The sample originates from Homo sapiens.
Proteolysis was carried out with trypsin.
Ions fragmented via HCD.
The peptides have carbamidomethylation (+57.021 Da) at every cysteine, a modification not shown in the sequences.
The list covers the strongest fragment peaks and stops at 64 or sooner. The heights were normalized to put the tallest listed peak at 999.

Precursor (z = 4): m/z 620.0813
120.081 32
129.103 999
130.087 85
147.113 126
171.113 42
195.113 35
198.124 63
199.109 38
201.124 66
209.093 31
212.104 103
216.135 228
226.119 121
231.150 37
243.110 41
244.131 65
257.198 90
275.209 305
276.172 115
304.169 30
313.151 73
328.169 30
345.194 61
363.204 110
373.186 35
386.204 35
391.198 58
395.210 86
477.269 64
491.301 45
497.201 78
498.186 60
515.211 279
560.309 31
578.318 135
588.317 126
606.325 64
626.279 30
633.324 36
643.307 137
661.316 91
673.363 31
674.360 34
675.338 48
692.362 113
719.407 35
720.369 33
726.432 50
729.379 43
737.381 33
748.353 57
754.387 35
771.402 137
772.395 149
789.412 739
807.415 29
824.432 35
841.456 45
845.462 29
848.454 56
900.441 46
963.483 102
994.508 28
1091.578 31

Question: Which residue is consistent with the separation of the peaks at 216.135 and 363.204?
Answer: The gap amounts to 147.069; the matching residue is phenylalanine (F) at residue mass 147.068.

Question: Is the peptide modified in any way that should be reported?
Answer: None to report.

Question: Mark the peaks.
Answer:
147.113  y_1
275.209  y_2
477.269  y_4
578.318  y_5
692.362  y_6
789.412  y_7
395.210  y_7²⁺
216.135  b_2
363.204  b_3
491.301  b_4
606.325  b_5
719.407  b_6
848.454  b_7
963.483  b_8
1091.578  b_9
129.103  y_1-H2O
130.087  y_1-NH3
257.198  y_2-H2O
560.309  y_5-H2O
675.338  y_6-NH3
771.402  y_7-H2O
386.204  y_7-H2O²⁺
900.441  y_8-NH3
198.124  b_2-H2O
199.109  b_2-NH3
345.194  b_3-H2O
588.317  b_5-H2O
212.104  internal-PN
226.119  internal-QP
243.110  internal-NQ
244.131  internal-KD
276.172  internal-KF
313.151  internal-PNT
391.198  internal-FKD
515.211  internal-PNTSD
643.307  internal-PNTSDK
120.081  F immonium

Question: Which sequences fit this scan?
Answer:
1) SKFKDLEDKKVNQQPNTSDKK	99%

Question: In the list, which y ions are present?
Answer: y1, y2, y4, y5, y6 and y7.